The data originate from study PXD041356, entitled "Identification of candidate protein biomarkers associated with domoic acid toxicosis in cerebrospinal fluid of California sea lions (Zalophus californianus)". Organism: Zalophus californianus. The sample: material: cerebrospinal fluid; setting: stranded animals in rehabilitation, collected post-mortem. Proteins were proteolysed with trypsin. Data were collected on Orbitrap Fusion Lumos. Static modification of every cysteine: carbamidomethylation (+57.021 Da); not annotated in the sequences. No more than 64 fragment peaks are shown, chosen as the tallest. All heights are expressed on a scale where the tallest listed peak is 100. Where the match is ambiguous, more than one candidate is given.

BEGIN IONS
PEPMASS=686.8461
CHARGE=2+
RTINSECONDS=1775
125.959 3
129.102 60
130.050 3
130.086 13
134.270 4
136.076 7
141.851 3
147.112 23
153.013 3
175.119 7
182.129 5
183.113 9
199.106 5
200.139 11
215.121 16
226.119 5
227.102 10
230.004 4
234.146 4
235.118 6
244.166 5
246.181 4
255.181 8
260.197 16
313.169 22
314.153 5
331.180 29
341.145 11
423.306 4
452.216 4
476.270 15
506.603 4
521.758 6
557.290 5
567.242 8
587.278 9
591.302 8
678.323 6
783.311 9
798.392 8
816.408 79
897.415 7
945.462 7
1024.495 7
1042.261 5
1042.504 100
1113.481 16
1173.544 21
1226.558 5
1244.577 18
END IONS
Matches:
1) KAMPEPQDSELK (confidence 0.99)
Mass error: +5.3 ppm
Share of listed intensity explained: 84%
Cleavages seen: 9 of 11
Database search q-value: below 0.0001
Protein's organism: Zalophus californianus
Order taken from the database: P6-Q7, S9-E10
Fragment assignments:
- 147.112: y1 +K
- 260.197: y2 +L
- 476.270: y4 +SE
- 591.302: y5 +D
- 816.408: y7 +PQ
- 945.462: y8 +E
- 1042.504: y9 +P
- 521.758: y9++
- 1173.544: y10 +M
- 587.278: y10++
- 1244.577: y11 +A
- 200.139: b2 +KA
- 331.180: b3 +M
- 897.415: b8
- 1113.481: b10 +SE
- 1226.558: b11 +L
- 129.102: y1-H2O
- 130.086: y1-NH3
- 798.392: y7-H2O
- 1024.495: y9-H2O
- 182.129: b2-H2O
- 183.113: b2-NH3
- 313.169: b3-H2O
- 314.153: b3-NH3
- 678.323: precursor-NH3++
- 199.106: internal-PE-CO
- 226.119: internal-PQ
- 227.102: internal-PE
- 341.145: internal-PQD
- 452.216: internal-PEPQ
- 567.242: internal-PEPQD